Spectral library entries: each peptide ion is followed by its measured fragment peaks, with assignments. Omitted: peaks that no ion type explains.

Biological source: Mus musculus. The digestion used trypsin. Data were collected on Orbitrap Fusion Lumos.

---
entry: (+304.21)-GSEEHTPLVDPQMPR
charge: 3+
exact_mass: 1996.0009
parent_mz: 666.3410
peak_list:
  - {peak_mz: 110.07, rel_int: 33, ann: "Imm-H"}
  - {peak_mz: 158.09, rel_int: 2, ann: "y(1)-NH3"}
  - {peak_mz: 175.12, rel_int: 9, ann: "y(1)"}
  - {peak_mz: 183.15, rel_int: 7, ann: "PL-CO internal"}
  - {peak_mz: 199.11, rel_int: 2, ann: "TP internal"}
  - {peak_mz: 211.14, rel_int: 5, ann: "PL internal"}
  - {peak_mz: 221.10, rel_int: 2, ann: "HT-H2O internal"}
  - {peak_mz: 226.12, rel_int: 9, ann: "PQ internal"}
  - {peak_mz: 239.11, rel_int: 2, ann: "HT internal"}
  - {peak_mz: 249.10, rel_int: 1, ann: "EH-H2O internal"}
  - {peak_mz: 255.14, rel_int: 7, ann: "y(2)-NH3"}
  - {peak_mz: 267.11, rel_int: 3, ann: "EH internal"}
  - {peak_mz: 272.17, rel_int: 6, ann: "y(2)"}
  - {peak_mz: 305.21, rel_int: 14, ann: "tag ion"}
  - {peak_mz: 341.14, rel_int: 1, ann: "DPQ internal"}
  - {peak_mz: 357.16, rel_int: 5, ann: "PQM internal"}
  - {peak_mz: 362.24, rel_int: 4, ann: "b(1)"}
  - {peak_mz: 386.19, rel_int: 4, ann: "y(3)-NH3"}
  - {peak_mz: 422.71, rel_int: 9, ann: "b(5)++"}
  - {peak_mz: 425.24, rel_int: 4, ann: "PLVD internal"}
  - {peak_mz: 449.27, rel_int: 4, ann: "b(2)"}
  - {peak_mz: 512.75, rel_int: 3, ann: "b(7)-H2O++"}
  - {peak_mz: 550.31, rel_int: 3, ann: "a(3)"}
  - {peak_mz: 578.31, rel_int: 14, ann: "b(3)"}
  - {peak_mz: 611.30, rel_int: 3, ann: "y(5)-NH3"}
  - {peak_mz: 628.32, rel_int: 100, ann: "y(5)"}
  - {peak_mz: 679.36, rel_int: 11, ann: "a(4)"}
  - {peak_mz: 689.34, rel_int: 1, ann: "b(4)-H2O"}
  - {peak_mz: 707.35, rel_int: 41, ann: "b(4)"}
  - {peak_mz: 743.34, rel_int: 3, ann: "y(6)"}
  - {peak_mz: 816.41, rel_int: 2, ann: "a(5)"}
  - {peak_mz: 842.42, rel_int: 4, ann: "y(7)"}
  - {peak_mz: 844.41, rel_int: 3, ann: "b(5)"}
  - {peak_mz: 945.46, rel_int: 5, ann: "b(6)"}
  - {peak_mz: 955.50, rel_int: 2, ann: "y(8)"}
  - {peak_mz: 1052.55, rel_int: 20, ann: "y(9)"}
  - {peak_mz: 1153.60, rel_int: 1, ann: "y(10)"}
  - {peak_mz: 1351.68, rel_int: 3, ann: "b(10)-H2O"}
Posterior probability: 99%